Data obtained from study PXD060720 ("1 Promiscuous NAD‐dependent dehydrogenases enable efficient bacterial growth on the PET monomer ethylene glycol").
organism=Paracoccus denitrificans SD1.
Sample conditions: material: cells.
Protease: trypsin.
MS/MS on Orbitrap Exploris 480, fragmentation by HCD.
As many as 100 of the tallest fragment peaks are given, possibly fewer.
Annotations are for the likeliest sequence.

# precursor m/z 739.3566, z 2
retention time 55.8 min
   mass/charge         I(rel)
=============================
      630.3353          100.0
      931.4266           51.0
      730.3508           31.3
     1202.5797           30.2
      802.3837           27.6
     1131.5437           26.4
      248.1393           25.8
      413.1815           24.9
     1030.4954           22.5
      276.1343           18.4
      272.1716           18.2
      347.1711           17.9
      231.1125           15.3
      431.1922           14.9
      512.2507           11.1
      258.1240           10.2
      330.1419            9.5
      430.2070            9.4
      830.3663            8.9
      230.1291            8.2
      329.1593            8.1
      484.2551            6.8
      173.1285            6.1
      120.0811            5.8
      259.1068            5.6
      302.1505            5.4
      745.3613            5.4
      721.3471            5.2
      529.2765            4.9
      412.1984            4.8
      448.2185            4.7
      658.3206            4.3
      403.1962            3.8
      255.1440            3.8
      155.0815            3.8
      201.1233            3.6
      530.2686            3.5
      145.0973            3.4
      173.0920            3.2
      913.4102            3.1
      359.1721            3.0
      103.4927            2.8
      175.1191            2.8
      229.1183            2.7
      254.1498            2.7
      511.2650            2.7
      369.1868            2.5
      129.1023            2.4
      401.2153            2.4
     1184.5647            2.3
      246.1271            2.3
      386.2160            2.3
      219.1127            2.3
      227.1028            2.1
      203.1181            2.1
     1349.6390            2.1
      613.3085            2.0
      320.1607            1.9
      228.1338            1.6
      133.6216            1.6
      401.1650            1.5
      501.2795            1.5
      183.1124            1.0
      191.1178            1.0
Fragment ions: 175.1191 is y1 +R, 272.1716 is y2 +P, 386.2160 is y3 +N, 630.3353 is y5 +PF, 745.3613 is y6 +D, 802.3837 is y7 +G, 931.4266 is y8 +E, 1030.4954 is y9 +V, 1131.5437 is y10 +T, 1202.5797 is y11 +A, 1349.6390 is y12 +F, 276.1343 is b2 +QF, 347.1711 is b3 +A, 448.2185 is b4 +T, 255.1440 is y2-17, 369.1868 is y3-17, 613.3085 is y5-17, 913.4102 is y8-18, 1184.5647 is y11-18, 258.1240 is b2-18, 259.1068 is b2-17, 329.1593 is b3-18, 330.1419 is b3-17, 430.2070 is b4-18, 431.1922 is b4-17, 529.2765 is b5-18, 658.3206 is b6-18, 830.3663 is b8-18, 248.1393 is a2, 730.3508 is precursor-18^2, 145.0973 is internal AT-28, 155.0815 is internal AT-18, 173.0920 is internal AT, 173.1285 is internal TV-28, 183.1124 is internal TV-18, 191.1178 is internal FA-28, 201.1233 is internal TV, 219.1127 is internal FA, 229.1183 is internal VE, 302.1505 is internal FAT-18, 320.1607 is internal FAT, 359.1721 is internal PFN, 401.1650 is internal VEGD, 120.0811 is imm F
Peptide call: QFATVEGDPFNPR, probability 99%
Elemental formula: C66H96N18O21
Calculated mass: 1476.6997 Da
Precursor error: -0.7 ppm
Cleavages seen: 11 of 12
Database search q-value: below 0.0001
Species: Paracoccus denitrificans
Residues whose order the peaks leave open: P9-F10